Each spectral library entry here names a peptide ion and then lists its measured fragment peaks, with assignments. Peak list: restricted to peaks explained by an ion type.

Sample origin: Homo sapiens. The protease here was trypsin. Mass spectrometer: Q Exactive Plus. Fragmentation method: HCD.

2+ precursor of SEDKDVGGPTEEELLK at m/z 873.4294
129.102/100 <y(1)-H2O>
1072.552/98 <y(10)>
575.230/75 <b(5)>
244.129/47 <internal DK>
674.300/46 <b(6)>
147.112/45 <y(1)>
1286.638/41 <y(12)>
1171.622/35 <y(11)>
1015.538/28 <y(9)>
217.082/27 <b(2)>
958.506/26 <y(8)>
260.197/24 <y(2)>
557.219/20 <b(5)-H2O>
130.086/18 <y(1)-NH3>
373.280/16 <y(3)>
707.871/15 <y(13)++>
332.109/14 <b(3)>
189.087/14 <a(2)>
502.320/13 <y(4)>
458.222/13 <internal DKDV>
646.306/13 <a(6)>
631.362/12 <y(5)>
386.155/12 <b(8)-NH3++>
788.344/10 <b(8)>
765.378/9 <y(14)++>
1373.550/9 <b(13)>
442.193/9 <b(4)-H2O>
199.107/9 <internal PT>
102.055/9 <imm E>
460.197/8 <b(4)>
359.156/8 <internal DKD>
731.324/8 <b(7)>
259.091/7 <internal EE>
245.076/7 <internal ED>
760.408/6 <y(6)>
ID confidence: high, 99%

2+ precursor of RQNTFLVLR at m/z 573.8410
175.119/100 <y(1)>
565.327/83 <parent-NH3++>
120.081/72 <imm F>
760.409/34 <b(6)>
859.484/31 <b(7)>
972.561/22 <b(8)>
944.567/20 <a(8)>
271.177/18 <y(2)-NH3>
990.578/18 <y(8)>
157.108/18 <y(1)-H2O>
158.093/16 <y(1)-NH3>
831.479/16 <a(7)>
112.087/14 <imm R-NH3>
862.513/12 <y(7)>
842.444/11 <b(7)-NH3>
647.327/11 <b(5)>
288.202/10 <y(2)>
101.071/10 <imm Q>
743.381/10 <b(6)-NH3>
732.415/7 <a(6)>
647.425/6 <y(5)>
955.532/6 <b(8)-NH3>
ID confidence: high, 99%

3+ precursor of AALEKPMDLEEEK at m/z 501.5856
129.102/100 <y(1)-H2O>
990.444/57 <y(8)>
115.087/42 <a(2)>
147.113/24 <y(1)>
143.081/22 <b(2)>
130.086/16 <y(1)-NH3>
258.144/15 <y(2)-H2O>
102.055/12 <imm E>
276.155/11 <y(2)>
647.322/10 <y(5)>
559.773/9 <y(9)++>
762.353/9 <y(6)>
344.127/8 <internal PMD>
495.726/8 <y(8)++>
387.187/7 <y(3)-H2O>
534.238/7 <y(4)>
715.293/6 <internal PMDLEE>
972.429/6 <y(8)-H2O>
893.390/5 <y(7)>
ID confidence: high, 99%

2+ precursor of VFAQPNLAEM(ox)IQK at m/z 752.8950
247.144/100 <b(2)>
219.149/80 <a(2)>
120.081/68 <imm F>
995.550/57 <y(9)-CH4SO>
1059.548/53 <y(9)>
129.102/46 <y(1)-H2O>
318.181/30 <b(3)>
101.071/25 <imm Q>
147.113/22 <y(1)>
200.103/21 <internal AQ>
735.372/18 <y(6)>
212.102/17 <internal PN>
130.086/14 <y(1)-NH3>
535.290/12 <y(4)>
325.187/11 <internal PNL>
258.145/11 <y(2)-NH3>
530.278/10 <y(9)++>
664.330/10 <y(5)>
347.170/10 <internal FAQ>
471.292/9 <y(4)-CH4SO>
525.267/8 <internal PNLAE>
672.299/8 <internal PNLAEM(ox)>
257.160/8 <y(2)-H2O>
848.451/7 <y(7)>
671.370/7 <y(6)-CH4SO>
388.256/7 <y(3)>
784.454/6 <y(7)-CH4SO>
962.497/6 <y(8)>
446.236/6 <b(4)>
275.173/6 <y(2)>
600.332/6 <y(5)-CH4SO>
102.055/5 <imm E>
1258.633/5 <y(11)>
242.150/5 <internal IQ>
ID confidence: high, 99%